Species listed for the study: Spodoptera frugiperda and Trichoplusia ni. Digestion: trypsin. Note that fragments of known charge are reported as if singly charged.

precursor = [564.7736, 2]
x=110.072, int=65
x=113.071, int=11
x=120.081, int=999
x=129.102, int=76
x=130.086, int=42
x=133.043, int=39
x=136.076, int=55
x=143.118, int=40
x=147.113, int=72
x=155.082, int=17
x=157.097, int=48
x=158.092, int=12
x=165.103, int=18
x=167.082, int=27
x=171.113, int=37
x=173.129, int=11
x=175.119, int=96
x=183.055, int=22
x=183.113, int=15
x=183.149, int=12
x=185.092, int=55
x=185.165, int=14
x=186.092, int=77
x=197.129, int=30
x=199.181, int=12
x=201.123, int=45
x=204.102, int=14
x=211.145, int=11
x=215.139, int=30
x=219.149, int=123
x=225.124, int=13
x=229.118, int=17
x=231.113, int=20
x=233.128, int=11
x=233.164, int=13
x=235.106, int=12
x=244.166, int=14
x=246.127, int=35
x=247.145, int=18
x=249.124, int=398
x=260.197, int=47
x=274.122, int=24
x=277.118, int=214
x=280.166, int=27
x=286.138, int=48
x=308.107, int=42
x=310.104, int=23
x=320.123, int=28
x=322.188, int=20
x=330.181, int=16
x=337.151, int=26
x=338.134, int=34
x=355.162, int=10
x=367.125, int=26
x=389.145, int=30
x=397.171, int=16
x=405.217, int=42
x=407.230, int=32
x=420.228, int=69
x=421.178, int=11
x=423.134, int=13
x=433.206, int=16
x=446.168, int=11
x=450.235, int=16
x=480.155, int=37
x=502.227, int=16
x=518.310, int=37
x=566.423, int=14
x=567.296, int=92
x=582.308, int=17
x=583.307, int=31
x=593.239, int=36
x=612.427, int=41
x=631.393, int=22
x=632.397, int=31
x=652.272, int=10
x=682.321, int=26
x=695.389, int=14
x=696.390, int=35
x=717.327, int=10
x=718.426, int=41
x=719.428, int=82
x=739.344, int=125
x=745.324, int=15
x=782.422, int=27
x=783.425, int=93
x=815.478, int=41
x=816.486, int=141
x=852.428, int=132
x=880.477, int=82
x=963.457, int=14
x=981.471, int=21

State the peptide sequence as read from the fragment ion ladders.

Neutral mass 1127.533 Da (precursor m/z 564.7736, 2+).

y-ion series, C-terminus onward, starting at 19.018 (water plus a proton):
y1 147.113: +128.095 = K
y2 260.197: +113.084 = L/I
y3 420.228: +160.031 = C(+57.02)
y4 567.296: +147.068 = F
y5 682.321: +115.025 = D
y6 739.344: +57.023 = G
y7 852.428: +113.084 = L/I
y8 981.471: +129.043 = E
Beyond the last y ion, up to the whole peptide (MH+): 147.07 = F

Match = FELGDFC(cam)IK, mass (calc.) = 1127.532 Da. The masses do not tell L from I, so that choice is not read from the ladders.

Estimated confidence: firm
Labelled peaks: immonium F at 120.081, y(1)-18 at 129.102, y(1)-17 at 130.086, immonium C(cam) at 133.043, int LG-28 at 143.118, y(1) at 147.113, int LG at 171.113, int C(cam)I-28 at 246.127, a(2) at 249.124, y(2) at 260.197, int C(cam)I at 274.122, b(2) at 277.118, int LGD at 286.138, int FC(cam) at 308.107, int GDF at 320.123, y(3) at 420.228, int DFC(cam) at 423.134, int LGDF at 433.206, int GDFC(cam) at 480.155, y(4) at 567.296, y(5) at 682.321, y(6) at 739.344, y(7) at 852.428, y(8)-18 at 963.457, y(8) at 981.471